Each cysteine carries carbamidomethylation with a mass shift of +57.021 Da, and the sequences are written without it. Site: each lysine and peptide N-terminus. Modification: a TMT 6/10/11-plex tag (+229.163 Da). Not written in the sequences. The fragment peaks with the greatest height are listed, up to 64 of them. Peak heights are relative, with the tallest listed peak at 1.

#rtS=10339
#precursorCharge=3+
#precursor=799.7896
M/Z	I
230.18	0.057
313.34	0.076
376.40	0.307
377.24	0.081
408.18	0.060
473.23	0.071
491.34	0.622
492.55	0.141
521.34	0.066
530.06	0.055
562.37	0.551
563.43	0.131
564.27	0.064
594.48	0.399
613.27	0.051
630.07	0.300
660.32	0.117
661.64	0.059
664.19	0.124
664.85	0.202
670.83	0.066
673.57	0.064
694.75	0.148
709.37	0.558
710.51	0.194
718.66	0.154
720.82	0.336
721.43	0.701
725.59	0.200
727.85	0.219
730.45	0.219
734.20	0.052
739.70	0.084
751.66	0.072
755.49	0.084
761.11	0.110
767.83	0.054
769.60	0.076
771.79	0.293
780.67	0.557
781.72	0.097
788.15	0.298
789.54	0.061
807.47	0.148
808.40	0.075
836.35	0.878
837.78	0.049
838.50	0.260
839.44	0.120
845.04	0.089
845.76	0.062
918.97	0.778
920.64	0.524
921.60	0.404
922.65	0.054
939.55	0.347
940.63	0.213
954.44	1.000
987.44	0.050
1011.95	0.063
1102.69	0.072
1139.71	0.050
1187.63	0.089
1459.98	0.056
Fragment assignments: y1 +K 376.40; y2 +D 491.34; y3 +A 562.37; y4 +F 709.37; y5 +E 838.50; y6 +T 939.55; y8 +SI 1139.71; y12²⁺ 739.70; b4 660.32; b5 +F 807.47; b6 +L 920.64; b9 +PGI 1187.63; b9²⁺ 594.48; b10²⁺ +A 630.07; b11²⁺ +S 673.57; b13²⁺ +IT 780.67; b14²⁺ +E 845.04; b16²⁺ +FA 954.44; b5-H2O 789.54; b14-H2O²⁺ 836.35; y15²⁺ or b15²⁺ 918.97; y1 M+1 377.24; y3 M+1 563.43; y4 M+1 710.51; b5 M+1 808.40; y5 M+1 839.44; y6 M+1 940.63
Likeliest peptide: AM(ox)LVFLPGIASITEFADK [very high, 99%]
Modified residues: oxidation on M2
Formula: C106[13C]8H183N21[15N]2O30S
Calculated monoisotopic mass: 2396.3431 Da
Mass error: +1.6 ppm
Bond coverage: 12 of 17
Protein: ATP-dependent RNA helicase TDRD9 (PAPYR_10848, A0ABQ8U524)
Position in protein: 391-408
Observed mass: 2396.347 Da

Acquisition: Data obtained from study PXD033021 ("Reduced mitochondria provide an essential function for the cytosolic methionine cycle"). Organism of origin: Paratrimastix pyriformis. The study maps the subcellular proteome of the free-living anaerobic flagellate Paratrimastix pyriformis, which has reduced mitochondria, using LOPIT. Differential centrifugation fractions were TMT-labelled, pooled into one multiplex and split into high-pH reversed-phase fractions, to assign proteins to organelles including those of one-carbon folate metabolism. Sample details: material: cells; tmt channels: differential centrifugation subcellular fractions (LOPIT). The digesting enzyme was trypsin. Peptides were fragmented with CID and the spectra were recorded on Orbitrap Fusion. Fragment m/z values are accurate only to about 0.5.